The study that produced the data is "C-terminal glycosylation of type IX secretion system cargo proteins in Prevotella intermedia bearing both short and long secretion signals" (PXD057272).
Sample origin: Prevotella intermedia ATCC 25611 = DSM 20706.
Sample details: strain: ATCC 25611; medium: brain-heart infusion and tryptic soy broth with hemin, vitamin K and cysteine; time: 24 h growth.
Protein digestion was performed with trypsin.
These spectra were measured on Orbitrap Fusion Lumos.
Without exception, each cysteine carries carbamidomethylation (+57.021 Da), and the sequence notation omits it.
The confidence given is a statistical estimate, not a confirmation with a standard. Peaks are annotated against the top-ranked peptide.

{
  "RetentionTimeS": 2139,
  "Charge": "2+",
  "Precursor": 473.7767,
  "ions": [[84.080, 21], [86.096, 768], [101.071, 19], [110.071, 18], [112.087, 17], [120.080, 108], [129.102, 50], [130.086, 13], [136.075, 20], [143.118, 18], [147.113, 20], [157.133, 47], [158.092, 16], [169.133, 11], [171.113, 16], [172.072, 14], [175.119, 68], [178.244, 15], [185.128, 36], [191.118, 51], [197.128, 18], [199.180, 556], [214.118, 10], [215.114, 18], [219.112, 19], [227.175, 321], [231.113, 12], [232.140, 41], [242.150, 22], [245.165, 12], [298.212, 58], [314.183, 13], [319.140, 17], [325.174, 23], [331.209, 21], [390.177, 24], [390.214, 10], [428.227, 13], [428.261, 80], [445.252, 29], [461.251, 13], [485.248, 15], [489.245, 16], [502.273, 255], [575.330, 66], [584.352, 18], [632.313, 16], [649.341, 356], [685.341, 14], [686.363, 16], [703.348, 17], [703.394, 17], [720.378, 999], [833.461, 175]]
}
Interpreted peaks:
86.096 Imm-L/I
112.087 Imm-R-NH3
120.080 Imm-F
157.133 internal LA-CO
158.092 y1-NH3
172.072 internal GN
175.119 y1
185.128 internal LA
191.118 internal AF-CO
199.180 a2
214.118 internal NV
215.114 y2-NH3
219.112 internal AF
227.175 b2
232.140 y2
298.212 b3
314.183 y3-NH3
319.140 internal FGN
325.174 y6++
331.209 y3
390.177 internal AFGN
428.227 y4-NH3
445.252 y4
485.248 y5-NH3
502.273 y5
632.313 y6-NH3
649.341 y6
703.348 y7-NH3
720.378 y7
833.461 y8
Potential peptides:
1. ILAFGNVGR (confidence 99%)
Modifications: none; Calculated monoisotopic mass: 945.5396 Da; Precursor mass error: -0.8 ppm; Bonds covered: 8 of 8; Precursor neutral mass: 945.539 Da; Residues whose order the peaks leave open: none